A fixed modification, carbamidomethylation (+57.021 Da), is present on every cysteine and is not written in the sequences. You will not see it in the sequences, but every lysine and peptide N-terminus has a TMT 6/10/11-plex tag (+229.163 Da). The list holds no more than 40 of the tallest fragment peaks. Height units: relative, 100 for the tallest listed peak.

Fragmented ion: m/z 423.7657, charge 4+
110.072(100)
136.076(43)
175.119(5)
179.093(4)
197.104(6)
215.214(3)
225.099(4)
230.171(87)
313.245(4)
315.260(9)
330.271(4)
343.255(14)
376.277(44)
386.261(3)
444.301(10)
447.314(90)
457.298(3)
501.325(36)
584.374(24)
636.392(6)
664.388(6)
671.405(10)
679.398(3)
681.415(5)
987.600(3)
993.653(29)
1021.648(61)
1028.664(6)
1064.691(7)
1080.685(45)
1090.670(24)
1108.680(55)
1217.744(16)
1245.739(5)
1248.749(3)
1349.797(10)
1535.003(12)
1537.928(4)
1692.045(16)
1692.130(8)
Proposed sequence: ITGYKSHAK
Probability: 0.99
Formula: C69[13C]12H133N16[15N]3O19 | Error: -0.1 ppm | From protein: RNA cytosine C(5)-methyltransferase NSUN2 (NSUN2, Q08J23) | Taxon: Homo sapiens | Observed mass: 1691.034 Da
Fragment assignments:
110.072: Imm-H
136.076: Imm-Y
197.104: SH-28 internal
225.099: SH internal
230.171: cleaved tag
315.260: a1
343.255: b1
376.277: y1
444.301: b2
447.314: y2
501.325: b3
584.374: y3
636.392: a4
664.388: b4
671.405: y4
679.398: TGYK internal
993.653: a5
1021.648: b5
1028.664: y5
1080.685: a6
1090.670: b6-18
1108.680: b6
1217.744: a7
1245.739: b7
1248.749: y7
1349.797: y8
1692.045: p

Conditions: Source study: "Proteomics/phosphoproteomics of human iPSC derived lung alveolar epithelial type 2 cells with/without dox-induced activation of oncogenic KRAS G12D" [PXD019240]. The biological source of the sample is Homo sapiens. Experimental condition: strain: iPSC line with NKX2-1 GFP and SFTPC tdTomato reporters; material: iPSC-derived alveolar epithelial type 2 cells; genotype: doxycycline-inducible KRAS G12D in AAVS1; extract: whole proteome; tmt mix: doxycycline vs vehicle. Digestion enzyme: trypsin. Acquisition instrument: Q Exactive HF-X. Charge deconvolution was applied to those fragments whose charge was readable.